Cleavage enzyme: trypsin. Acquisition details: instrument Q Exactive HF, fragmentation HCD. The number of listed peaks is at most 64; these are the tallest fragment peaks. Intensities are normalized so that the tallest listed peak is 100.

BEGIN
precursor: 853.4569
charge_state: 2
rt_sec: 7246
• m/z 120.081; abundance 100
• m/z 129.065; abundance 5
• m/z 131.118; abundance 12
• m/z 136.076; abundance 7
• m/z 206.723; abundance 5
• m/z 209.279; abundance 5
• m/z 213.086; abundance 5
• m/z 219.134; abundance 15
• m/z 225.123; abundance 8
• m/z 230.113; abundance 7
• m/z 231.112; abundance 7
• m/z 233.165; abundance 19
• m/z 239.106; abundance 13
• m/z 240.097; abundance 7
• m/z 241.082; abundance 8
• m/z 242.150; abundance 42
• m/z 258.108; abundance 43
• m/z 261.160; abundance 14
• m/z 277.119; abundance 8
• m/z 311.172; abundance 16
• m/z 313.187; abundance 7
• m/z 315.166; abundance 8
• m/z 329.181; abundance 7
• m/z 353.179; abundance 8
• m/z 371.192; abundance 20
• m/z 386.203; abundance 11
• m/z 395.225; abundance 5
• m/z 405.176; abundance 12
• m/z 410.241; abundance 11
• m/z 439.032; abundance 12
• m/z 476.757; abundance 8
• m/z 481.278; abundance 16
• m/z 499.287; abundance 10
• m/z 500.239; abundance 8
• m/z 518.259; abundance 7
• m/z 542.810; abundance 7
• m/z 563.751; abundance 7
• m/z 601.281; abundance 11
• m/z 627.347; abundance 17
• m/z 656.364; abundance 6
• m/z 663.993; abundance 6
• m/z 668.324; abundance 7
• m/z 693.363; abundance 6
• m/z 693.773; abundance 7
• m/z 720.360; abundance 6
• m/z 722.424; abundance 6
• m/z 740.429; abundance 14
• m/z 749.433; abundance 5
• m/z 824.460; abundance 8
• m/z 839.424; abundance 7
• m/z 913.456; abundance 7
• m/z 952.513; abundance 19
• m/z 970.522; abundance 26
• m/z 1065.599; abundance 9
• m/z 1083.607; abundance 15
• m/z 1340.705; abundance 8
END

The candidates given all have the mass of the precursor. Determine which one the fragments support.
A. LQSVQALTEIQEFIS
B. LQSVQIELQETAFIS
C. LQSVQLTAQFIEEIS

A, i.e. LQSVQALTEIQEFIS. The counts of b and y ions that match are 8 for A, 4 for B and 3 for C.

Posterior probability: 0.98
Annotated peaks: 120.08 imm(F), 258.11 int QE, 242.15 b2, 970.52 b9, 371.19 int EIQ, 233.17 int FI-CO, 952.51 b9-H2O, 627.35 b6, 311.17 b3-H2O, 219.13 y2, 1083.61 b10, 261.16 int FI, 740.43 b7, 405.18 int QEF, 410.24 b4-H2O, 386.20 int SVQA, 1065.60 b10-H2O, 1340.71 b12, 315.17 int QSV, 353.18 int EIQ-H2O, 277.12 int EF, 225.12 b2-NH3, 500.24 int EIQE, 230.11 int QE-CO, 329.18 b3, 240.10 int QE-H2O, 518.26 int IQEF, 313.19 int QAL, 722.42 b7-H2O